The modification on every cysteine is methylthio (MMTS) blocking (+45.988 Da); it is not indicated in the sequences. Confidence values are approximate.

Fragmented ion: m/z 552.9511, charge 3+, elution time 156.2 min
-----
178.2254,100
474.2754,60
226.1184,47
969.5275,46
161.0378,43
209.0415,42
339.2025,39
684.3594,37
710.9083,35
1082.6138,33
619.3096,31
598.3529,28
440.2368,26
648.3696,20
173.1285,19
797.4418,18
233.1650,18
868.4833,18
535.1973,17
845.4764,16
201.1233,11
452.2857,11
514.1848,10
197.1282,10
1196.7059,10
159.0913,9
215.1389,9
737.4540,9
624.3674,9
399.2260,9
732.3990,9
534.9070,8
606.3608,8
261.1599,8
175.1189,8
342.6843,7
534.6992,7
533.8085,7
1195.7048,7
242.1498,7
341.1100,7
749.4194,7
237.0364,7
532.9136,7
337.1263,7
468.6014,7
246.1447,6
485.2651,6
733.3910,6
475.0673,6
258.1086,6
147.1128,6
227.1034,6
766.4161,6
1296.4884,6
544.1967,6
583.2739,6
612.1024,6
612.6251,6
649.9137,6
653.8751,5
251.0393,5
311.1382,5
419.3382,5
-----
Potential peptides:
1. SCPQIITALMLQHR	99%
Modifications: only the fixed ones | Calculated mass: 1655.8310 Da | Bond coverage: 9 of 13 | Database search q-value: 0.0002 | Protein match: URB2 ribosome biogenesis 2 homolog (S. cerevisiae) (Urb2, E9Q7L1) | Protein's organism: Mus musculus | Residues whose order the peaks leave open: S1-C2, P3-Q4, M10-L11, Q12-H13
Assigned peaks:
m/z 175.12: y1+
m/z 209.04: a2+
m/z 237.04: b2+
m/z 339.20: int PQI
m/z 342.68: y5++
m/z 399.23: y6++
m/z 440.24: y3+
m/z 452.29: int PQII
m/z 474.28: y12+++
m/z 485.27: y8++
m/z 598.35: y10++
m/z 624.37: int PQIITA
m/z 653.88: y11-NH3++
m/z 684.36: y5+
m/z 710.91: y12++
m/z 797.44: y6+
m/z 868.48: y7+
m/z 969.53: y8+
m/z 1082.61: y9+
m/z 1195.70: y10+
m/z 1196.71: y10+ isotope

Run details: Species sampled: Mus musculus. Sample details: strain: TSGFP trophoblast stem cell line; material: trophoblast stem cells; genotype: Tbl1x-3xFlag overexpression; treatment: PD0325901; dose: 3 µM; extract: anti-FLAG co-immunoprecipitation of nuclear extract, on-bead digest; method: Orbitrap Fusion Lumos. Digested with trypsin. Fragmentation = HCD.